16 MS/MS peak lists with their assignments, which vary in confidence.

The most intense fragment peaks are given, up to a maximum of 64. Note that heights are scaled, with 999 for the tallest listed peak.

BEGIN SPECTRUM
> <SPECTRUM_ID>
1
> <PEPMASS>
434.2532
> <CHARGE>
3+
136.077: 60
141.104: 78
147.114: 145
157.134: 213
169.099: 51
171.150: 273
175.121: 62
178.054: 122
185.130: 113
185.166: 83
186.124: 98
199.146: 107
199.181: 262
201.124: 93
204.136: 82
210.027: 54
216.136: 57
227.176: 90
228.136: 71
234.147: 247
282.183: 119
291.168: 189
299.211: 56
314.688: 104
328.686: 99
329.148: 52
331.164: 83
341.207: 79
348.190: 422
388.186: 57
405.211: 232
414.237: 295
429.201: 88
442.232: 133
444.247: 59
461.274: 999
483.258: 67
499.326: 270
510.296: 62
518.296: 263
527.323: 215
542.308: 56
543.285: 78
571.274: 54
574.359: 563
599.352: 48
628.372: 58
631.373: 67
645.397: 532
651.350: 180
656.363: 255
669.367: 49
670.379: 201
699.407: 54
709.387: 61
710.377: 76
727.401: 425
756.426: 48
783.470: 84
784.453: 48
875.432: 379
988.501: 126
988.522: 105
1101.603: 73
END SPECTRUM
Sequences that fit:
1. [+57.0215]-LKDLEALLNSK | weak, 50%
2. LK[+57.0215]DLEALLNSK | very weak, 25%
The site of the modification is ambiguous.
Peak annotations, taking the likeliest candidate: 461.27 -> y4, 574.36 -> y5, 645.40 -> y6, 727.40 -> b6, 348.19 -> y3, 414.24 -> b3, 499.33 -> a4, 199.18 -> int(LL-CO), 656.36 -> b5, 234.15 -> y2, 527.32 -> b4, 157.13 -> int(AL-CO), 147.11 -> y1, 282.18 -> b2-NH3, 185.13 -> int(AL), 314.69 -> y6-NH3++, 328.69 -> b5++, 227.18 -> int(LL), 429.20 -> int(DLEA), 331.16 -> y3-NH3, 141.10 -> b2-H2O++, 710.38 -> b6-NH3, 228.14 -> int(LN), 510.30 -> b4-NH3, 709.39 -> b6-H2O, 444.25 -> y4-NH3, 628.37 -> y6-NH3, 216.14 -> y2-H2O, 299.21 -> b2, 699.41 -> a6, 756.43 -> y7-H2O

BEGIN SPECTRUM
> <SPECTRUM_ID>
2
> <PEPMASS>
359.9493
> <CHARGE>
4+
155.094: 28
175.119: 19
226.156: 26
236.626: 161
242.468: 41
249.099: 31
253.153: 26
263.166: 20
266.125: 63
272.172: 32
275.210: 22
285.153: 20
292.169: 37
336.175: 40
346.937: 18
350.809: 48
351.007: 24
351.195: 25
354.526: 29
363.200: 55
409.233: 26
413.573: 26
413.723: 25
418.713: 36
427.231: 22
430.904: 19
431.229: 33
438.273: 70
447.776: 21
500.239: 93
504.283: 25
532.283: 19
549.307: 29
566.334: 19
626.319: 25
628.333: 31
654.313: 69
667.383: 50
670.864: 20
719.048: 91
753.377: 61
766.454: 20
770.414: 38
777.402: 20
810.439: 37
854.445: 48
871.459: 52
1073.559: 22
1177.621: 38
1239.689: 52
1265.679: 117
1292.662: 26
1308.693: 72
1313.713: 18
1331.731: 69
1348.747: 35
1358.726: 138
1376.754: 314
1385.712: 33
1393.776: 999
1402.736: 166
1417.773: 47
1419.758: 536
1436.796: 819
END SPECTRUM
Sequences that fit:
1. HQPHK[+43.0058]VTQYKK | weak, 40%
Peak annotations: 1436.80 -> prec, 500.24 -> b4, 438.27 -> y3, 654.31 -> b5-NH3, 266.13 -> b2, 753.38 -> b6-NH3, 871.46 -> b7, 667.38 -> y5, 854.45 -> b7-NH3, 336.18 -> b5++, 770.41 -> b6, 249.10 -> b2-NH3, 549.31 -> y4-NH3, 275.21 -> y2, 427.23 -> b7-H2O++, 766.45 -> y6, 566.33 -> y4, 430.90 -> b10+++

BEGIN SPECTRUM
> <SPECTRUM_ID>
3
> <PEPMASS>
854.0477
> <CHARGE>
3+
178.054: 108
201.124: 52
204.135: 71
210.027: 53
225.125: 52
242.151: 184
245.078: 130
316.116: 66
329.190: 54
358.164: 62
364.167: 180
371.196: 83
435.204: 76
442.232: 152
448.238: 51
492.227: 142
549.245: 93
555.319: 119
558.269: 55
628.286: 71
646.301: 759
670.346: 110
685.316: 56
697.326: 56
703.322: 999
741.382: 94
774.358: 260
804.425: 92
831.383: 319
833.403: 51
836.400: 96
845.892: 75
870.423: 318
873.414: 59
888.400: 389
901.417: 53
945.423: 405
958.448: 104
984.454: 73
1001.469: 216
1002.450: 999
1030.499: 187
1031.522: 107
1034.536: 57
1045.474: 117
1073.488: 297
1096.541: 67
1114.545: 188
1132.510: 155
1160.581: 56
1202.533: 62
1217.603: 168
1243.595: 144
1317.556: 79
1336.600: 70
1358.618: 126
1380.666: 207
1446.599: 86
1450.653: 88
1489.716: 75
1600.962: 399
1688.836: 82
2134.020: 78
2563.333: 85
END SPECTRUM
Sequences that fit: none found

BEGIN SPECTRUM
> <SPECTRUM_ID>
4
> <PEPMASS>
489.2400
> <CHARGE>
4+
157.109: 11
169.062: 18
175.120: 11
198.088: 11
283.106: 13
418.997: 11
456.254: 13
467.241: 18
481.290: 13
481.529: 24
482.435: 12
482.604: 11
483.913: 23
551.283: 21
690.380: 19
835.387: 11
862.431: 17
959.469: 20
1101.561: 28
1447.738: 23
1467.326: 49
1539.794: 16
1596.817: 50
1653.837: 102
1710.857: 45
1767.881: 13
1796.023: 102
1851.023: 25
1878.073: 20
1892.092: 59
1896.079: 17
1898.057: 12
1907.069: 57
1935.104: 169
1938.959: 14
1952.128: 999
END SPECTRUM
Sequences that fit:
1. EGGGGGGRPGAPAAGDGKTEQK | strong, 90%
Matched intensity: 18% | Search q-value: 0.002 | Residues the ladder does not order: E1-G2, G7-A11, P12-A13, G15-D16, G17-K22
Peak annotations: 1653.84 -> y18, 1596.82 -> y17, 1710.86 -> y19, 1101.56 -> y11, 551.28 -> y11++, 690.38 -> y6, 169.06 -> b2-H2O, 467.24 -> y9++, 862.43 -> y8, 1539.79 -> y16, 1767.88 -> y20, 283.11 -> b4-H2O, 835.39 -> b11-H2O

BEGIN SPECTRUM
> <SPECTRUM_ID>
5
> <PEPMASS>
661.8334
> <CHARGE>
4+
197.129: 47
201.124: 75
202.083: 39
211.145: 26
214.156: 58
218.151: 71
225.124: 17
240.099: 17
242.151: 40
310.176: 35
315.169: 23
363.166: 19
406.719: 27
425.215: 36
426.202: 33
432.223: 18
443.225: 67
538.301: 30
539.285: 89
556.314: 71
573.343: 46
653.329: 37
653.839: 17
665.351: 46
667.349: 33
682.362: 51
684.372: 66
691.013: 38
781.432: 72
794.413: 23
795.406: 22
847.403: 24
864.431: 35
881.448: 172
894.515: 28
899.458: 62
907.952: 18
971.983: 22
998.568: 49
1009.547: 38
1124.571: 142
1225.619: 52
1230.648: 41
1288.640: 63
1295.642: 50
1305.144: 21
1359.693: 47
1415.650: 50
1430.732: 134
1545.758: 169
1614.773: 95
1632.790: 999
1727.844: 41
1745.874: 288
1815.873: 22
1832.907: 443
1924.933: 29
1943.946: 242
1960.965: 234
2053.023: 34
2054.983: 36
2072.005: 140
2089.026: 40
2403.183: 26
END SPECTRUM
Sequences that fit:
1. QISNLQQSISDAEQRGEN[+0.9840]ALKDAK | moderate, 75%
2. QISNLQQSISDAEQ[+0.9840]RGENALKDAK | very weak, 10%
The site of the modification is ambiguous.
Peak annotations, taking the likeliest candidate: 1632.79 -> y15, 1832.91 -> y17, 1745.87 -> y16, 1943.95 -> y18-NH3, 1960.97 -> y18, 881.45 -> b8-H2O, 1545.76 -> y14, 2072.01 -> y19-NH3, 1430.73 -> y13, 1614.77 -> y15-H2O, 539.29 -> b5-NH3, 201.12 -> y2-NH3, 218.15 -> y2, 556.31 -> b5, 443.23 -> b4, 684.37 -> b6, 899.46 -> b8, 214.16 -> a2, 1359.69 -> y12, 1230.65 -> y11, 2089.03 -> y19, 242.15 -> b2, 202.08 -> int(SN), 425.22 -> b4-H2O, 864.43 -> y16-H2O++, 426.20 -> b4-NH3, 667.35 -> b6-NH3, 538.30 -> b5-H2O, 2403.18 -> y22, 794.41 -> b7-H2O, 315.17 -> y3-H2O, 795.41 -> b7-NH3, 971.98 -> y18-H2O++, 1815.87 -> y17-NH3, 907.95 -> y17-H2O++, 225.12 -> b2-NH3

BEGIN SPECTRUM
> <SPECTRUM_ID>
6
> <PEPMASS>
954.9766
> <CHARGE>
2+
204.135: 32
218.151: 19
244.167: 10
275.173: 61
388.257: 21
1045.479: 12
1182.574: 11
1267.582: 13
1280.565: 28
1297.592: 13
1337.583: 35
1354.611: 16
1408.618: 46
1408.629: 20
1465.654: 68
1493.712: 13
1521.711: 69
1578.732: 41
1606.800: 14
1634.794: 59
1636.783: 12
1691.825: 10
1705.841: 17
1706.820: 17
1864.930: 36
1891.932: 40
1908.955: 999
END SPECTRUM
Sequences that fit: no peptide assigned

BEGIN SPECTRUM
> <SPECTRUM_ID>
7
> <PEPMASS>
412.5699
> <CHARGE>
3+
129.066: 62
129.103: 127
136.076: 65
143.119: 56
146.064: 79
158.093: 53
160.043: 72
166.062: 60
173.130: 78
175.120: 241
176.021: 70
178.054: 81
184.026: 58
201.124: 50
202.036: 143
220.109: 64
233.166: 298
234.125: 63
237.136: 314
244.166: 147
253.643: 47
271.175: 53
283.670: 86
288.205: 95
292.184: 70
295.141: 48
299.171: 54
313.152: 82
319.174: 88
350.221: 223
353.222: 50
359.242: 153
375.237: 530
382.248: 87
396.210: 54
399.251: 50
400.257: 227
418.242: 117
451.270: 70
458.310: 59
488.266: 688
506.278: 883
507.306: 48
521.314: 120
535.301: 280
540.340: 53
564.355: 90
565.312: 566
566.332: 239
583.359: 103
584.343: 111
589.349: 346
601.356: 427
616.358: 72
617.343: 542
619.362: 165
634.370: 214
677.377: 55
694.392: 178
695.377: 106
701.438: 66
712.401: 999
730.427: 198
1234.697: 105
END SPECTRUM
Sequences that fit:
1. VHIGQ[-17.0265]VIMSIR | very weak, 35%
Peak annotations: 506.28 -> y4, 488.27 -> y4-H2O, 617.34 -> b6, 375.24 -> y3, 601.36 -> y5-H2O, 589.35 -> a6, 237.14 -> b2, 175.12 -> y1, 350.22 -> b3, 730.43 -> b7, 619.36 -> y5, 288.21 -> y2, 173.13 -> int(SI-CO), 158.09 -> y1-NH3, 271.18 -> y2-NH3, 201.12 -> int(SI), 253.64 -> y4++

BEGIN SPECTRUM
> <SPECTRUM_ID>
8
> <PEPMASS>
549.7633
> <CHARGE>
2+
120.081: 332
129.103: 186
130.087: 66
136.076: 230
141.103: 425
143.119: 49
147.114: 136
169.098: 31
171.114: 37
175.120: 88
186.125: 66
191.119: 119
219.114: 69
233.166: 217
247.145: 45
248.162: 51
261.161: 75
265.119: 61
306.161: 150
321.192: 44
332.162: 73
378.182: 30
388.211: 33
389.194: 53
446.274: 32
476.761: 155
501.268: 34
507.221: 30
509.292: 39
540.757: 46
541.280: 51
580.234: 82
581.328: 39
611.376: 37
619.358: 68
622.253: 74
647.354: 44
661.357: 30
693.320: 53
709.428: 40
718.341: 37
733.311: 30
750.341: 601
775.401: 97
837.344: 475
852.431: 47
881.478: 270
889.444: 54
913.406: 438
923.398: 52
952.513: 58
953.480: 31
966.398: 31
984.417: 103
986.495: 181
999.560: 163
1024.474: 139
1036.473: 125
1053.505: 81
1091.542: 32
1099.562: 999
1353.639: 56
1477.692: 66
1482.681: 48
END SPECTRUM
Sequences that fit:
1. K[+57.0215]YGLNMC[+57.0215]R | moderate, 70%
2. [+57.0215]-KYGLNMC[+57.0215]R | very weak, 20%
The site of the modification is ambiguous.
Peak annotations, taking the likeliest candidate: 750.34 -> y6, 913.41 -> y7, 136.08 -> Imm-Y, 175.12 -> y1, 580.23 -> y4, 332.16 -> b2-NH3, 693.32 -> y5, 540.76 -> prec-H2O++, 321.19 -> a2, 733.31 -> y6-NH3

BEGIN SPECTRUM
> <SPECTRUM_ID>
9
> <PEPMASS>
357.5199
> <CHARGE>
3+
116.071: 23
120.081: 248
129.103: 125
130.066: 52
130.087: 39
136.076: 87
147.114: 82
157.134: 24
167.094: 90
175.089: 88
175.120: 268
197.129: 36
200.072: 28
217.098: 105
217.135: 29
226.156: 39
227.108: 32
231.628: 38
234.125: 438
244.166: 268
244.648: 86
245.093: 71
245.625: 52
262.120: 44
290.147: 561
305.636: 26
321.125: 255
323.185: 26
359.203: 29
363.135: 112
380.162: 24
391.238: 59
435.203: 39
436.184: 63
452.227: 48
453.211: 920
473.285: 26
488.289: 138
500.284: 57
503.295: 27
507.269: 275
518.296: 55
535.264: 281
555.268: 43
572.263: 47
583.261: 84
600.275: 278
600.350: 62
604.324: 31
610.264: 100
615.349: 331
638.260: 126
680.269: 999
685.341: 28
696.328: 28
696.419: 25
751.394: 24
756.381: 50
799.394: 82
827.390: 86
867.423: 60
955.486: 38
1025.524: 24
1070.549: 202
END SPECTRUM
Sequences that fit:
1. HK[+57.0215]EMPFPK | very weak, 35%
2. [+57.0215]-HKEMPFPK | very weak, 25%
3. H[+57.0215]KEMPFPK | very weak, 15%
The site of the modification is ambiguous.
Peak annotations, taking the likeliest candidate: 244.17 -> y2, 120.08 -> Imm-F, 1070.55 -> prec, 488.29 -> y4, 129.10 -> y1-H2O, 827.39 -> b6, 244.65 -> y4++, 147.11 -> y1, 799.39 -> a6, 391.24 -> y3, 452.23 -> b3, 226.16 -> y2-H2O, 435.20 -> b3-NH3, 130.09 -> y1-NH3, 323.19 -> b2

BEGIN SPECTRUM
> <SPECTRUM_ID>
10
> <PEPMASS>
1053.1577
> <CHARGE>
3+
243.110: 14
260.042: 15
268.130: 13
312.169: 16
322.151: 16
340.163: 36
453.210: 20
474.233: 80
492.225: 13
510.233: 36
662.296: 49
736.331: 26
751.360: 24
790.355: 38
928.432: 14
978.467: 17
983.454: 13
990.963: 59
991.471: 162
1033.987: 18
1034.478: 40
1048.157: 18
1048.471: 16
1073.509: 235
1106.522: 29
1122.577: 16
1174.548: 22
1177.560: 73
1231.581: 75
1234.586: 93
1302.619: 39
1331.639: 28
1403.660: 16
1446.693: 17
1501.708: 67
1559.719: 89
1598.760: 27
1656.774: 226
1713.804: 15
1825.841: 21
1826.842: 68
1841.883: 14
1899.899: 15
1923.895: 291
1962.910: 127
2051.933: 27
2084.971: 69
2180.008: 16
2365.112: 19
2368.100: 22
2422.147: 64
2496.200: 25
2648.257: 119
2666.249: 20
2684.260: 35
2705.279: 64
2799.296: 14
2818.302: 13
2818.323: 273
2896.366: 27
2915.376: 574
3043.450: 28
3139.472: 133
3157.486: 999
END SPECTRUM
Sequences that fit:
1. GGAGPP[+15.9949]GPEGGKGAAGPP[+15.9949]GP[+15.9949]P[+15.9949]GAAGTP[+15.9949]GLQGMP[+15.9949]GER | moderate, 75%
Peak annotations: 3157.49 -> prec, 2915.38 -> y32, 1923.90 -> y20, 1073.51 -> y10, 1656.77 -> y17, 991.47 -> y33+++, 1962.91 -> y21-H2O, 2648.26 -> y29, 1234.59 -> b16, 474.23 -> y4, 1231.58 -> y12, 1177.56 -> b15, 2084.97 -> b26, 1826.84 -> y19, 1501.71 -> b19, 2705.28 -> y30, 2422.15 -> y27, 990.96 -> y21++, 662.30 -> y6, 1034.48 -> b26-NH3++, 1302.62 -> y13, 790.36 -> y7, 510.23 -> b7, 340.16 -> b5, 2684.26 -> b32, 1106.52 -> b14, 3043.45 -> y34, 1331.64 -> b17, 2051.93 -> y22, 736.33 -> b9, 2496.20 -> b30, 751.36 -> b19++, 2368.10 -> b29, 1174.55 -> y11, 2666.25 -> b32-H2O, 453.21 -> b6, 2365.11 -> y26, 1033.99 -> b26-H2O++, 978.47 -> b12, 322.15 -> b5-H2O, 312.17 -> a5, 2180.01 -> y24, 1713.80 -> y18, 243.11 -> b4, 928.43 -> b23++, 983.45 -> b25-H2O++, 2818.30 -> y31, 492.23 -> b7-H2O, 268.13 -> int(GPP[+15.9949])

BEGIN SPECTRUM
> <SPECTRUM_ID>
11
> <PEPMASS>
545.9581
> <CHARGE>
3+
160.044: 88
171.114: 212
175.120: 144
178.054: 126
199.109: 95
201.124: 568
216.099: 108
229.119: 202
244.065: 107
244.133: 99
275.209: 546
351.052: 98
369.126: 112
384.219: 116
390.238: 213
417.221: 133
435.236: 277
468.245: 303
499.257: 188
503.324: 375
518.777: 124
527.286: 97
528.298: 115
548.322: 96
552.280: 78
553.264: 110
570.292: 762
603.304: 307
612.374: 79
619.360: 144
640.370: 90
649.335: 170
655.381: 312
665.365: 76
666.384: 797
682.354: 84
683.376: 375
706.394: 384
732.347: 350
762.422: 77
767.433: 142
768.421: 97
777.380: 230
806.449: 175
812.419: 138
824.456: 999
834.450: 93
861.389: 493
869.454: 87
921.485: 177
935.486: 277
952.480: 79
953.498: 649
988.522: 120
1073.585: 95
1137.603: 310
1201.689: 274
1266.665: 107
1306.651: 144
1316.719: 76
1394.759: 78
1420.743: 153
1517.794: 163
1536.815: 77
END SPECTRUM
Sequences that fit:
1. [+43.0058]-TPKEAIEGTYIDKK | strong, 85%
Matched intensity: 56% | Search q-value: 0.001 | Residues the ladder does not order: T1-P2
Peak annotations: 824.46 -> y7, 666.38 -> y5, 570.29 -> b5, 953.50 -> y8, 201.12 -> int(ID-CO), 275.21 -> y2, 683.38 -> b6, 503.32 -> y4, 655.38 -> a6, 468.25 -> y8-H2O++, 935.49 -> y8-H2O, 390.24 -> y3, 229.12 -> int(ID), 499.26 -> b4, 806.45 -> y7-H2O, 767.43 -> y6, 812.42 -> b7, 384.22 -> y6++, 553.26 -> b5-NH3, 1266.67 -> y11, 244.13 -> int(DK), 952.48 -> b9-H2O, 552.28 -> b5-H2O, 1394.76 -> y12, 665.37 -> b6-H2O

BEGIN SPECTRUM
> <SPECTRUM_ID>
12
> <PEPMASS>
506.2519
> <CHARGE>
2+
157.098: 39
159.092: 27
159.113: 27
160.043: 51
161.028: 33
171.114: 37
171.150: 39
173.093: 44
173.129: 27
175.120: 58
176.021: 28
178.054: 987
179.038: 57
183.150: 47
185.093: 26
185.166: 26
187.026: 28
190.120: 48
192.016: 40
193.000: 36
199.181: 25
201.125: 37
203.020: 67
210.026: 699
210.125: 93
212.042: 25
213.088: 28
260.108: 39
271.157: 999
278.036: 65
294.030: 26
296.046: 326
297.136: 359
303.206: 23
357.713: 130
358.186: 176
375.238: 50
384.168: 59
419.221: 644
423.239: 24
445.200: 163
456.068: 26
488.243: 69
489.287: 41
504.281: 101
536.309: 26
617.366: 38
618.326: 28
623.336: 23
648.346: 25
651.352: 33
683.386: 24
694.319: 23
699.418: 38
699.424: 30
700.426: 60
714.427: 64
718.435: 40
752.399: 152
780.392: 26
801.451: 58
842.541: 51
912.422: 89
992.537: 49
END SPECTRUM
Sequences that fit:
1. VC[+57.0215]TDLFTR | moderate, 80%
Peak annotations: 752.40 -> y6, 912.42 -> y7, 175.12 -> y1, 260.11 -> b2, 651.35 -> y5, 423.24 -> y3

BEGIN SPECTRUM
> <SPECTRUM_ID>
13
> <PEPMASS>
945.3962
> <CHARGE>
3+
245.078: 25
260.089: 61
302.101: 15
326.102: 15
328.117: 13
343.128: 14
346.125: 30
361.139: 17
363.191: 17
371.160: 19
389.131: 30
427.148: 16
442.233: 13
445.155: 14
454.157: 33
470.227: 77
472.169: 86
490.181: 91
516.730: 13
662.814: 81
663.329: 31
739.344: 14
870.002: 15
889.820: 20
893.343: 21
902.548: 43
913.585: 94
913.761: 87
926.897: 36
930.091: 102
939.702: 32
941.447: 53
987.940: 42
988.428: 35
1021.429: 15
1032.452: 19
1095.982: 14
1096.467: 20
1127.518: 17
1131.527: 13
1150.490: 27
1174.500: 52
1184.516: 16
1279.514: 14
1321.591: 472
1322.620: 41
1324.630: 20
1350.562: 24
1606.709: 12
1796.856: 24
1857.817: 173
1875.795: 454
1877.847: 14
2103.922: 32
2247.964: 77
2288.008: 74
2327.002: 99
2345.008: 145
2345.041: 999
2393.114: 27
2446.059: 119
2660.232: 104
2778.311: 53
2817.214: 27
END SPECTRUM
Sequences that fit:
1. SGDETPGSEVPGDK[+57.0215]AAEEQGDDQDSEK | very weak, 30%
Peak annotations: 1875.80 -> y17, 1857.82 -> y17-H2O, 2345.01 -> y22, 2446.06 -> y23, 2327.00 -> y22-H2O, 490.18 -> b5, 472.17 -> b5-H2O, 470.23 -> int(PGSEV), 2247.96 -> y21, 260.09 -> b3, 987.94 -> y18++, 2103.92 -> y19, 346.13 -> int(DET), 389.13 -> b4, 1350.56 -> y12, 893.34 -> y8, 371.16 -> int(PGSE), 361.14 -> a4, 363.19 -> y3, 302.10 -> int(GDE), 1021.43 -> y9, 1279.51 -> y11, 1095.98 -> y20++, 328.12 -> int(DET-H2O), 1606.71 -> y14

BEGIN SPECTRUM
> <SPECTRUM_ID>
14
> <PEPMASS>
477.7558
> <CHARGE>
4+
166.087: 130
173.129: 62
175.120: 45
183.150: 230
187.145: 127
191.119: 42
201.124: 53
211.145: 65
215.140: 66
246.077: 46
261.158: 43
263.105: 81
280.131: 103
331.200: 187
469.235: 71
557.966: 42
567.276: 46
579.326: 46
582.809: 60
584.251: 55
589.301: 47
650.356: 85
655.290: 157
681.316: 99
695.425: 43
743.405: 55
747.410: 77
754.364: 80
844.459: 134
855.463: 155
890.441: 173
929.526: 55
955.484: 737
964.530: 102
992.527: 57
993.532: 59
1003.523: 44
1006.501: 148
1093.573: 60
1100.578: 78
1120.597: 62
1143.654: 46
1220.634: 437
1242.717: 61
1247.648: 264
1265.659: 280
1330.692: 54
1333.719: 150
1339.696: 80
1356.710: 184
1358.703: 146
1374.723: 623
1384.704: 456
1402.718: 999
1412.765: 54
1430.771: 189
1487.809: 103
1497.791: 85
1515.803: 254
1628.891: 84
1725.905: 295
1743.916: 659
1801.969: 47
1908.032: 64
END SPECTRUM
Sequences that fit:
1. RRPIMSNHTATHILNF | very strong, 99%
Matched intensity: 44% | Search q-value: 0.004 | Residues the ladder does not order: R1-I4, M5-N7
Peak annotations: 1402.72 -> b12, 1374.72 -> a12, 1384.70 -> b12-H2O, 1725.91 -> b15-NH3, 1265.66 -> b11, 1247.65 -> b11-H2O, 1515.80 -> b13, 855.46 -> b7, 166.09 -> y1, 280.13 -> y2, 1487.81 -> a13, 964.53 -> a8, 1497.79 -> b13-H2O, 1628.89 -> b14, 263.11 -> y2-NH3, 1093.57 -> b9, 582.81 -> b10++, 993.53 -> b8 M+1, 992.53 -> b8, 175.12 -> b4+++

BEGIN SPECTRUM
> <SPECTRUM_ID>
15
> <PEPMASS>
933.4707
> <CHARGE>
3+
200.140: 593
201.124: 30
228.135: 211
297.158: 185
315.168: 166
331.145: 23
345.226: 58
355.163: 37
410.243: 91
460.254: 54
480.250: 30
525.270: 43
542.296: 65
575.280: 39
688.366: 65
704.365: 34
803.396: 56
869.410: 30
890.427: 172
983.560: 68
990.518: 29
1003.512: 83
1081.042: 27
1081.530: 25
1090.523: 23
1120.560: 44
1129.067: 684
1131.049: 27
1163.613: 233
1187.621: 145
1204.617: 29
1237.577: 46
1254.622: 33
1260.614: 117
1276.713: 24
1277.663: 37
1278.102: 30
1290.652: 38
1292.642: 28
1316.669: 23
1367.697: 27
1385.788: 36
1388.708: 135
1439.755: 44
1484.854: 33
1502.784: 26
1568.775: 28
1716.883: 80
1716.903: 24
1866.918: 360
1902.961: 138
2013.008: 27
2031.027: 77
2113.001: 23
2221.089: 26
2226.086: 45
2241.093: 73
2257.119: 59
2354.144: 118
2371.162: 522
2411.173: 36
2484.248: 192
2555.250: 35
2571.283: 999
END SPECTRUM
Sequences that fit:
1. [+57.0215]-GISLNPEQWSQLKEQISDIDDAVR | moderate, 65%
Peak annotations: 2571.28 -> y22, 1129.07 -> y19++, 200.14 -> a2, 2371.16 -> y20, 228.14 -> b2, 2484.25 -> y21, 297.16 -> b3-H2O, 890.43 -> y8, 315.17 -> b3, 1902.96 -> y16, 1388.71 -> y12, 2354.14 -> y20-NH3, 1260.61 -> y11, 410.24 -> b4-H2O, 1003.51 -> y9, 1716.88 -> y15, 2031.03 -> y17, 688.37 -> y6, 542.30 -> b5, 2257.12 -> y19, 345.23 -> y3, 803.40 -> y7, 460.25 -> y4, 1120.56 -> y19-NH3++, 525.27 -> b5-NH3, 575.28 -> y5, 355.16 -> int(PEQ), 201.12 -> int(IS), 2013.01 -> y17-H2O

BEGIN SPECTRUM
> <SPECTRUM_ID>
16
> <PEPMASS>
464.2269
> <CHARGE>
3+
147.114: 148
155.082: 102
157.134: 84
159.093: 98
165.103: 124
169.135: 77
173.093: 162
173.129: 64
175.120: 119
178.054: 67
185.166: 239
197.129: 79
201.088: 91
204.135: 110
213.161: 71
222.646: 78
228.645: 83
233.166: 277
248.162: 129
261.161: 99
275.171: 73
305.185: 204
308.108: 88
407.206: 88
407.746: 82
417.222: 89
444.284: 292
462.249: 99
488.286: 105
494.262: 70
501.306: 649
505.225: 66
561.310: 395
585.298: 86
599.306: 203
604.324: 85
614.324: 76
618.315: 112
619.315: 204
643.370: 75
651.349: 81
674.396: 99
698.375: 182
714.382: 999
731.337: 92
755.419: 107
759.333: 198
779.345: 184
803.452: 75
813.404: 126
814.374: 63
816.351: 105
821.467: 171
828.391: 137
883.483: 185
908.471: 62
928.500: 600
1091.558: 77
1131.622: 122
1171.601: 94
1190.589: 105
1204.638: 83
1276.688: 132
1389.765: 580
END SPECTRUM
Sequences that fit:
1. AEDKEWM[+57.0215]PVTK | very weak, 25%
Peak annotations: 444.28 -> y4, 759.33 -> b6, 173.09 -> a2, 147.11 -> y1, 248.16 -> y2, 1190.59 -> y9, 159.09 -> Imm-W, 731.34 -> a6, 201.09 -> b2, 222.65 -> y4++

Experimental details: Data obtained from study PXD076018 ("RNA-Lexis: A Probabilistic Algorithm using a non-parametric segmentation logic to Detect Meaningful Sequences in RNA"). Organism(s): Homo sapiens. The sample was digested using trypsin. Instrument of acquisition: Orbitrap Exploris 480. Where isotope peaks gave a fragment's charge, it was converted to its singly charged m/z.